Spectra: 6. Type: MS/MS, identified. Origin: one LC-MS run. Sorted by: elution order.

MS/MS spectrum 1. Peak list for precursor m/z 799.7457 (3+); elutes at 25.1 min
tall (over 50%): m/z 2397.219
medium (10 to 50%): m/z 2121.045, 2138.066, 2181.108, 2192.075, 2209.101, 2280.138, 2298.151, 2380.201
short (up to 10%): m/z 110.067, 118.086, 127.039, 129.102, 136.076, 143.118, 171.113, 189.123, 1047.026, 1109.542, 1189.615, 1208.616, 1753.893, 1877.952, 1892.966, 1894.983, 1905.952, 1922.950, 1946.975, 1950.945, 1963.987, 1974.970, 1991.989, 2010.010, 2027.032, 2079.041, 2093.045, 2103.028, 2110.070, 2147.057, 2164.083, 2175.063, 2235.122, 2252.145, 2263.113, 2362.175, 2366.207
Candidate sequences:
1. AVMWRKKSSDRNRGSYSQAAV (highly likely)
Mass error: +0.9 ppm; Share of listed intensity explained: 70%; Bond coverage: 7 of 20; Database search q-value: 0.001; Order not shown by the fragments: A1-V2, M3-R5, K6-D10, R11-S17
Ion assignments: [(118.086, "y1"), (189.123, "y2"), (1208.616, "y11"), (1753.893, "y16"), (171.113, "b2"), (1189.615, "b10"), (2010.010, "b17"), (2138.066, "b18"), (2209.101, "b19"), (2280.138, "b20"), (1892.966, "y17-NH3"), (2079.041, "y18-NH3"), (1905.952, "b16-NH3"), (1991.989, "b17-H2O"), (2121.045, "b18-NH3"), (2192.075, "b19-NH3"), (2263.113, "b20-NH3"), (143.118, "a2"), (2110.070, "a18"), (2181.108, "a19"), (2252.145, "a20"), (2397.219, "precursor"), (136.076, "Y immonium")]

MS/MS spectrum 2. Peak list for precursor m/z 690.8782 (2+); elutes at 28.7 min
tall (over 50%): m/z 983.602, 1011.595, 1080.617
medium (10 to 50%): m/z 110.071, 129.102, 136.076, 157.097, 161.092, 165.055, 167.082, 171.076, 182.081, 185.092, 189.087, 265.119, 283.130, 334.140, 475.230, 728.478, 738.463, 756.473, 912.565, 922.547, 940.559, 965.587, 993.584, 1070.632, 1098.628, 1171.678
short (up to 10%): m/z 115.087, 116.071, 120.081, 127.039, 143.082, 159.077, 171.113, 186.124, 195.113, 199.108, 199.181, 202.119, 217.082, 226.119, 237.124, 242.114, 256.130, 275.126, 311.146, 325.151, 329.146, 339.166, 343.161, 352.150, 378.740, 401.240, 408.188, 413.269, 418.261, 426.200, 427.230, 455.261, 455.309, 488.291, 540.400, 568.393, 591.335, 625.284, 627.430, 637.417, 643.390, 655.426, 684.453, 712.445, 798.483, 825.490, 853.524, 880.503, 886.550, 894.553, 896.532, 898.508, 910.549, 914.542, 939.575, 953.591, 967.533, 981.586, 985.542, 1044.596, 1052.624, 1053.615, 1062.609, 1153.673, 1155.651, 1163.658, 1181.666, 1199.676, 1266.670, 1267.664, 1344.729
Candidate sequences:
1. IGKRLSTPSASTY (almost certain)
Mass error: +0.7 ppm; Share of listed intensity explained: 71%; Bond coverage: 11 of 12; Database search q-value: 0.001; Order not shown by the fragments: K3-R4
Ion assignments: [(182.081, "y1"), (283.130, "y2"), (625.284, "y6"), (1267.664, "y12"), (171.113, "b2"), (455.309, "b4"), (568.393, "b5"), (655.426, "b6"), (756.473, "b7"), (378.740, "b7++"), (853.524, "b8"), (940.559, "b9"), (1011.595, "b10"), (1098.628, "b11"), (1199.676, "b12"), (265.119, "y2-H2O"), (352.150, "y3-H2O"), (637.417, "b6-H2O"), (738.463, "b7-H2O"), (418.261, "b8-H2O++"), (922.547, "b9-H2O"), (993.584, "b10-H2O"), (1080.617, "b11-H2O"), (1181.666, "b12-H2O"), (591.335, "b12-H2O++"), (540.400, "a5"), (627.430, "a6"), (728.478, "a7"), (912.565, "a9"), (983.602, "a10"), (1070.632, "a11"), (1171.678, "a12"), (157.097, "internal PS-CO"), (159.077, "internal SA"), (161.092, "internal ST-CO"), (167.082, "internal PS-H2O"), (171.076, "internal ST-H2O"), (185.092, "internal PS"), (186.124, "internal GK"), (189.087, "internal ST"), (199.108, "internal TP"), (256.130, "internal PSA"), (343.161, "internal PSAS"), (136.076, "Y immonium")]

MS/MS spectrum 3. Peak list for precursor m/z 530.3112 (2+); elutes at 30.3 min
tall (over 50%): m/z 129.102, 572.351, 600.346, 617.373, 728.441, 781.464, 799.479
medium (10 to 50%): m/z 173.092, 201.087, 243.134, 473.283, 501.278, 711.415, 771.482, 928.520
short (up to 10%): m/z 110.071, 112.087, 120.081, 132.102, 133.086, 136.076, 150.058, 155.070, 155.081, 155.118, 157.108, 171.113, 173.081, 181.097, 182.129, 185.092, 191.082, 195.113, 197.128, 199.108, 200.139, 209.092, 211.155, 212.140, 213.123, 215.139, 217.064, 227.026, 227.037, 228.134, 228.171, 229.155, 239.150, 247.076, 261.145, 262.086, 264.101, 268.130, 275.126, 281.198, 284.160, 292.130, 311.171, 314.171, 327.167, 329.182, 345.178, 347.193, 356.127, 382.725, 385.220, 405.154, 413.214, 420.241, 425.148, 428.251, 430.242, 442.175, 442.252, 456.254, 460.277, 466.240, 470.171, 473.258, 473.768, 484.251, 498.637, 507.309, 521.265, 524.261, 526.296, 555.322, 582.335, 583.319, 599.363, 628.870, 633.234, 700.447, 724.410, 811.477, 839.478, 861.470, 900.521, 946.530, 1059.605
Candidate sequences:
1. RVSSAVKAEL (almost certain)
Mass error: -0.5 ppm; Share of listed intensity explained: 64%; Bond coverage: 6 of 9; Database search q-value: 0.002; Order not shown by the fragments: R1-S4
Ion assignments: [(132.102, "y1"), (261.145, "y2"), (460.277, "y4"), (430.242, "b4"), (501.278, "b5"), (600.346, "b6"), (728.441, "b7"), (799.479, "b8"), (928.520, "b9"), (243.134, "y2-H2O"), (314.171, "y3-H2O"), (239.150, "b2-NH3"), (413.214, "b4-NH3"), (484.251, "b5-NH3"), (582.335, "b6-H2O"), (583.319, "b6-NH3"), (711.415, "b7-NH3"), (781.464, "b8-H2O"), (456.254, "b9-NH3++"), (473.283, "a5"), (572.351, "a6"), (700.447, "a7"), (771.482, "a8"), (900.521, "a9"), (171.113, "internal AV"), (173.092, "internal AE-CO"), (200.139, "internal KA"), (201.087, "internal AE"), (228.171, "internal VK"), (311.171, "internal KAE-H2O"), (329.182, "internal KAE"), (345.178, "internal VSSA"), (428.251, "internal VKAE"), (112.087, "R-NH3 immonium")]

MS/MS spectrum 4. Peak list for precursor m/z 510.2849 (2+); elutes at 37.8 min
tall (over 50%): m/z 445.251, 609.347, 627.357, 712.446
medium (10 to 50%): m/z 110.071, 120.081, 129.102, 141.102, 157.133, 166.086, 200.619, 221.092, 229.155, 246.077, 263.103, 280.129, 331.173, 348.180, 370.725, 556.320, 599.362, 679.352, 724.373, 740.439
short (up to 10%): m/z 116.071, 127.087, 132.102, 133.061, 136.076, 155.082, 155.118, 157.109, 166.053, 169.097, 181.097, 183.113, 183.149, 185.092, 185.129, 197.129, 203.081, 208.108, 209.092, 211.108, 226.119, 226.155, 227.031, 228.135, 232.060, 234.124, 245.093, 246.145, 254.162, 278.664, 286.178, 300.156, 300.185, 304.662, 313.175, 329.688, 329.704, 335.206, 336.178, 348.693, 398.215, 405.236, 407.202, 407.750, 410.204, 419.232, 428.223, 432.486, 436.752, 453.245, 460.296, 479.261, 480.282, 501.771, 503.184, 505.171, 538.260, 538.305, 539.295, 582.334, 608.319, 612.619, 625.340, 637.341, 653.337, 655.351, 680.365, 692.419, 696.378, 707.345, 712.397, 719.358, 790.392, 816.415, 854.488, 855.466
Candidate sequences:
1. RSSPKALNF (almost certain)
Mass error: -0.7 ppm; Share of listed intensity explained: 47%; Bond coverage: 6 of 8; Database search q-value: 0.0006; Order not shown by the fragments: R1-S3
Ion assignments: [(166.086, "y1"), (280.129, "y2"), (331.173, "b3"), (428.223, "b4"), (556.320, "b5"), (278.664, "b5++"), (627.357, "b6"), (740.439, "b7"), (370.725, "b7++"), (854.488, "b8"), (263.103, "y2-NH3"), (538.305, "b5-H2O"), (539.295, "b5-NH3"), (609.347, "b6-H2O"), (419.232, "b8-NH3++"), (599.362, "a6"), (712.446, "a7"), (501.771, "precursor-NH3++"), (120.081, "F immonium")]

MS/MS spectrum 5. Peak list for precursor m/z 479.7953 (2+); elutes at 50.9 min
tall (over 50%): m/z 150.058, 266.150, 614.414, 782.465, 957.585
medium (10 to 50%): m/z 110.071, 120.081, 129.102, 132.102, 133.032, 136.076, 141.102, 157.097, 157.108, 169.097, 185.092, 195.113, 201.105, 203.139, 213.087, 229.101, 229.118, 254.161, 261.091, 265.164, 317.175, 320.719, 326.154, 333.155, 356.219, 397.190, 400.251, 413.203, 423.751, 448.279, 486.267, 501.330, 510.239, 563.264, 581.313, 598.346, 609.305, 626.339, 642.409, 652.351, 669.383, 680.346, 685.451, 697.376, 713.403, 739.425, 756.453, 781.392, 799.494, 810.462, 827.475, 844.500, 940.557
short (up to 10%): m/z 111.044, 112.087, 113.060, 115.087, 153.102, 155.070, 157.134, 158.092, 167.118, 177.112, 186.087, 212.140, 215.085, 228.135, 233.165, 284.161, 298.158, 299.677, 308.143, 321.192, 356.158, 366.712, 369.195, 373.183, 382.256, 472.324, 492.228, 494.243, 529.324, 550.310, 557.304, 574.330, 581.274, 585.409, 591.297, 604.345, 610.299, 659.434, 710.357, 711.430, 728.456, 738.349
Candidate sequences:
1. RPKFLNAL (highly likely)
Mass error: +0.1 ppm; Share of listed intensity explained: 18%; Bond coverage: 6 of 7; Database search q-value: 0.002; Order not shown by the fragments: R1-P2
Ion assignments: [(132.102, "y1"), (203.139, "y2"), (254.161, "b2"), (382.256, "b3"), (529.324, "b4"), (265.164, "b4++"), (642.409, "b5"), (756.453, "b6"), (739.425, "b6-NH3"), (810.462, "b7-NH3"), (501.330, "a4"), (614.414, "a5"), (728.456, "a6"), (112.087, "R-NH3 immonium"), (120.081, "F immonium")]
Another precursor seems to contribute: APPMPSVEM/2 at m/z 479.72, with y1 150.058, b2 169.097, b3 266.150, b4 397.190, b5 494.243, b6 581.274, b7 680.346

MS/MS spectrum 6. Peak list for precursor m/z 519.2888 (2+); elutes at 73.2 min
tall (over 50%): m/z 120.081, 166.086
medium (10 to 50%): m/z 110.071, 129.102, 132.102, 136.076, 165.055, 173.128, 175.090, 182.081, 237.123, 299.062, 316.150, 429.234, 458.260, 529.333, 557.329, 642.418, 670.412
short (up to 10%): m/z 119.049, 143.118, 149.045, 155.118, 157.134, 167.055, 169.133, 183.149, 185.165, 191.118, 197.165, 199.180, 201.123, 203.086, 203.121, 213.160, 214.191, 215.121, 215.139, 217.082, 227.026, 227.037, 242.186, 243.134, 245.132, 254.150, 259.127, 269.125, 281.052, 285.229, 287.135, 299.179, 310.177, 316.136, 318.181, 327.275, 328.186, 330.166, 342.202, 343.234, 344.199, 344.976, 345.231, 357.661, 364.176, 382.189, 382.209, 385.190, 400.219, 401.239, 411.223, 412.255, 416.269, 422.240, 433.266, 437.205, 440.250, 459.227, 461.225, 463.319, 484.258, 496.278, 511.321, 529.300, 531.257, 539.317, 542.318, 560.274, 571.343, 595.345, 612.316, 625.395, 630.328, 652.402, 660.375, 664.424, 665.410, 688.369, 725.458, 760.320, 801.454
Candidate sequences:
1. KITDVIMAF (almost certain)
Mass error: +0.3 ppm; Share of listed intensity explained: 56%; Bond coverage: 7 of 8; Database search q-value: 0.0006; Order not shown by the fragments: K1-I2
Ion assignments: [(166.086, "y1"), (237.123, "y2"), (242.186, "b2"), (343.234, "b3"), (458.260, "b4"), (557.329, "b5"), (670.412, "b6"), (801.454, "b7"), (440.250, "b4-H2O"), (539.317, "b5-H2O"), (652.402, "b6-H2O"), (214.191, "a2"), (529.333, "a5"), (642.418, "a6"), (175.090, "internal MA-CO"), (185.165, "internal VI-CO"), (203.086, "internal MA"), (213.160, "internal VI"), (215.139, "internal IT"), (217.082, "internal TD"), (245.132, "internal IM"), (316.150, "internal TDV"), (328.186, "internal DVI"), (330.166, "internal ITD"), (344.199, "internal VIM"), (429.234, "internal ITDV"), (459.227, "internal DVIM"), (120.081, "F immonium")]

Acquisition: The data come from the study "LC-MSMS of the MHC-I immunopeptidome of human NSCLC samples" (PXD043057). Organism of origin: Homo sapiens. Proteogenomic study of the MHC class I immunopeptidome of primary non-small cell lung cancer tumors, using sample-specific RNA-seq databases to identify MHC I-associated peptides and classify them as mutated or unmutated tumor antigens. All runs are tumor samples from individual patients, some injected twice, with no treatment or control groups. Experimental condition: material: lung tumor tissue; clinical group: non-small cell lung carcinoma; extract: MHC class I immunoprecipitation (W6/32), eluted peptides. Digestion protocol: none (no protease). Mass spectrometer used: orbitrap.